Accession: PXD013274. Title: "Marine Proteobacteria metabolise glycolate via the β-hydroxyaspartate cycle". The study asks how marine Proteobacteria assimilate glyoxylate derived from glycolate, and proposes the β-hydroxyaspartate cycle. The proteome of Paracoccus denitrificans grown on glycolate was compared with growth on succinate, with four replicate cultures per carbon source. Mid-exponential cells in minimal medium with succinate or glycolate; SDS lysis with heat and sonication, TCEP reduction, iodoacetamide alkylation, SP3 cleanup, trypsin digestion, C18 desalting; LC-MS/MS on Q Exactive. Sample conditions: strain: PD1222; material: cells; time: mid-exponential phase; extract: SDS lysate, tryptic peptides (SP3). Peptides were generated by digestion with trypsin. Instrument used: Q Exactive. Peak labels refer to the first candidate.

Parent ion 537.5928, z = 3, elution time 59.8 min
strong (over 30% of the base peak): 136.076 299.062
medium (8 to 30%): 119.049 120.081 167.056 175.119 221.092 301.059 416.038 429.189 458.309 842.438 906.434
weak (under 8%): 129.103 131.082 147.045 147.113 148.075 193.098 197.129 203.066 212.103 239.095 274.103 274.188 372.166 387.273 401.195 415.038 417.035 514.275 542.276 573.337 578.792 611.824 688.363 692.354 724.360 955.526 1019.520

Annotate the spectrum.
imm(Y) = 136.076; y1 = 175.119; y4 = 458.309; y8-CH4SO = 842.438; imm(F) = 120.081; y8 = 906.434; b2 = 221.092; internal GSFH = 429.189; a2 = 193.098; internal SFH = 372.166; y9-CH4SO = 955.526; y5 = 573.337; y6 = 688.363; y10^2 = 578.792; y3 = 387.273; y9 = 1019.520; y13-CH4SO^2 = 692.354; y2 = 274.188; y13^2 = 724.360

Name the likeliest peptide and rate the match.
YGSFHLAM[+15.9949]DDALVR, 99%

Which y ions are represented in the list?
y1, y2, y3, y4, y5, y6, y8, y9, y10 and y13.

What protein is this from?
Imidazoleglycerol-phosphate dehydratase (hisB, A1B384), residues 91 to 104.